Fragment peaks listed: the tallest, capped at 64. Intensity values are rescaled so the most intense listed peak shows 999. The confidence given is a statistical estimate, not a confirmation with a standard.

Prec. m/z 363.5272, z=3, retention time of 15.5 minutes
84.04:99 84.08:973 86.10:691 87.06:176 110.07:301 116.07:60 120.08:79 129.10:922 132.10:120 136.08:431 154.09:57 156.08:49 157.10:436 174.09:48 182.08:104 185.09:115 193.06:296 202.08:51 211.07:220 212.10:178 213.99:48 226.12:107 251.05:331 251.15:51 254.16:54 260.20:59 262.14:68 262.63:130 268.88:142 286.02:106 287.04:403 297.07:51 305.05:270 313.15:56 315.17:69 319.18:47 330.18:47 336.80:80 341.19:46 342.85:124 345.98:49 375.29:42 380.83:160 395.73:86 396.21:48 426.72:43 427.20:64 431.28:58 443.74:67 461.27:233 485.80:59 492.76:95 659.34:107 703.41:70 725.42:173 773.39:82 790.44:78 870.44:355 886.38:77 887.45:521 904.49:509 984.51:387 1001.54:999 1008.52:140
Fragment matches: 132.10: y1 +L, 260.20: y2 +K, 461.27: y4 +SN, 703.41: y6 +NK, 790.44: y7 +S, 395.73: y7++, 904.49: y8 +N, 1001.54: y9 +P, 185.09: b2 +SP, 887.45: y8-NH3, 443.74: y8-H2O++, 984.51: y9-NH3, 492.76: y9-NH3++, 157.10: a2, 330.18: internal SNK, 84.08: imm(K-NH3), 86.10: imm(L/I), 87.06: imm(N)
Suggested sequence: SPNSNKSNKL (confidence 99%)
Precursor error: -2.2 ppm
Intensity explained: 46%
Cleavages seen: 7 of 9
Source protein: Ewing's tumor-associated antigen 1 (ETAA1, Q9NY74)
Protein positions: 464-473
Protein's organism: Homo sapiens
Precursor neutral mass: 1087.560 Da

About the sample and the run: The origin of the sample is Homo sapiens. Conditions of this sample: extract: MHC class I immunoprecipitated peptides. Sample preparation did not include digestion with a protease. Instrument for these spectra: orbitrap.